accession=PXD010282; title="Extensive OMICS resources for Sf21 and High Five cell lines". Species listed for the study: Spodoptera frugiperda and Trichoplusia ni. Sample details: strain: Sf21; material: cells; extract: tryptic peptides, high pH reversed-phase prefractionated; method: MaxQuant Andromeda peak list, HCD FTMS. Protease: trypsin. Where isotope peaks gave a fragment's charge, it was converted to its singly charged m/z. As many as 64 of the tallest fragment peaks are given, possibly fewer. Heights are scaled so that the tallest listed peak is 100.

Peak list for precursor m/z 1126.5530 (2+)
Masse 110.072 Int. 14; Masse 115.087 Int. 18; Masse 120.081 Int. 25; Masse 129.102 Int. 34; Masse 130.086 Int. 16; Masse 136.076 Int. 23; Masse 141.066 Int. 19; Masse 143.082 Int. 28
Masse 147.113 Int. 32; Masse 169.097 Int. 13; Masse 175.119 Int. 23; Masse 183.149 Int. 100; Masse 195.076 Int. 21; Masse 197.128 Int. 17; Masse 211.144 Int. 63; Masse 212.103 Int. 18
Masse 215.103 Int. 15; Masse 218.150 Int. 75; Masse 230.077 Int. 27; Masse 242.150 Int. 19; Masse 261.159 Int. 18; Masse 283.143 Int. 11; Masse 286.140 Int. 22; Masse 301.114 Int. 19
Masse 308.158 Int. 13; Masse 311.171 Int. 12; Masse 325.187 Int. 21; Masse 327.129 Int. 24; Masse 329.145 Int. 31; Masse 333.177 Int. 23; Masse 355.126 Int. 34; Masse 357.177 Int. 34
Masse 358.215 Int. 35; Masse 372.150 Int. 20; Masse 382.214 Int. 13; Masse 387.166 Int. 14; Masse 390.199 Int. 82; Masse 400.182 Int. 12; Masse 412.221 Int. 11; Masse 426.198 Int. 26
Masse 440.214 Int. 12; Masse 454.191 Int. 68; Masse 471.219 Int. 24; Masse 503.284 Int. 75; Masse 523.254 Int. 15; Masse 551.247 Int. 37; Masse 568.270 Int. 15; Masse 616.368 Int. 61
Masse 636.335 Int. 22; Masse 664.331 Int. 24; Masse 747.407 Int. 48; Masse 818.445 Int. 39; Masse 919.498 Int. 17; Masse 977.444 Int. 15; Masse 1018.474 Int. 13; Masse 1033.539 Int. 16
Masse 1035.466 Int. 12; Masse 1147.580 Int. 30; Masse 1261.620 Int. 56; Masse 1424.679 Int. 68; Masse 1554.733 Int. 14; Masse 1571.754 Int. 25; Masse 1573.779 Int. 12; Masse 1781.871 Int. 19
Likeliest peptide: AAVDNPIFYNNNTAMLLGDAK
Confidence: 0.99
Modified residues: none | Molecular formula: C99H154N26O32S | Calculated mass: 2251.0943 Da | Matched intensity: 80% | Bonds covered: 19 of 20 | Neutral mass: 2251.091 Da | Residues whose order the peaks leave open: none
Peaks accounted for: 115.087 a2; 120.081 imm. F; 129.102 y1-H2O; 130.086 y1-NH3; 136.076 imm. Y; 143.082 b2; 147.113 y1; 183.149 int. PI-CO; 211.144 int. PI; 212.103 int. NP; 215.103 int. VD; 218.150 y2; 230.077 int. DN; 242.150 b3; 261.159 int. IF; 286.140 int. AVD; 325.187 int. NPI; 327.129 int. DNP; 329.145 int. VDN; 333.177 y3; 357.177 b4; 358.215 int. PIF; 390.199 y4; 400.182 int. AVDN; 426.198 int. VDNP; 440.214 int. DNPI; 454.191 b5-NH3; 471.219 b5; 503.284 y5; 551.247 b6-NH3; 568.270 b6; 616.368 y6; 664.331 b7-NH3; 747.407 y7; 818.445 y8; 919.498 y9; 1033.539 y10; 1147.580 y11; 1261.620 y12; 1424.679 y13; 1554.733 y14-NH3; 1571.754 y14